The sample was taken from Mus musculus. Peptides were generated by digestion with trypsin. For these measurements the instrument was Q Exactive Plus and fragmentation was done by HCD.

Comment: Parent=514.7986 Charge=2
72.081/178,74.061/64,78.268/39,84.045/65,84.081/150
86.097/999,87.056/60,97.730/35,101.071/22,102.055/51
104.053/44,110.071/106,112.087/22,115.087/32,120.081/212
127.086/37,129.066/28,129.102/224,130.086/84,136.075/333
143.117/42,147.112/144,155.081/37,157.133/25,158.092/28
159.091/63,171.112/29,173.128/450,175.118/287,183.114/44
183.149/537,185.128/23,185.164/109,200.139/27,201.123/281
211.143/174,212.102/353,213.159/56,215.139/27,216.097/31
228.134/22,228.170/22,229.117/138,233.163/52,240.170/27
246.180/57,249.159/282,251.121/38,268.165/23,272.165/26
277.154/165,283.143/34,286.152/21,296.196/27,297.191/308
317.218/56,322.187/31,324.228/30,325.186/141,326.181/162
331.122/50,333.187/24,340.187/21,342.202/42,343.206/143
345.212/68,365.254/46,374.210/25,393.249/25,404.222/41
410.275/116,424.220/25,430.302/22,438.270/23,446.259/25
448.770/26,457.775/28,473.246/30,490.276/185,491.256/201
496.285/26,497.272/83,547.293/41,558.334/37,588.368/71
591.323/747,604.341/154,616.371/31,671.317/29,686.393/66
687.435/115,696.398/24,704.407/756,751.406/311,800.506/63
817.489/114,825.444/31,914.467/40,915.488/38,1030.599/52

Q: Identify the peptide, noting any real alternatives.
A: GGPILTFPAR, near certain

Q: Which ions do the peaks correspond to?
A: y1 175.118, y3 343.206, y4 490.276, y5 591.323, y6 704.407, y7 817.489, y8^2 457.775, b3 212.102, b4 325.186, b5 438.270, y1-17 158.092, y3-17 326.181, y4-17 473.246, y8-18^2 448.770, a2 87.056, a4 297.191, a5 410.275, internal-GPI 268.165, internal-PIL 324.228, imm T 74.061, imm L/I 86.097, imm R-17 112.087, imm F 120.081
Likely interfering peptide: SLTNDWEEHLAVK (3+), giving y1 147.112, b2 201.123, y2 246.180, y3 317.218, y4 430.302, y6 696.398, y7 825.444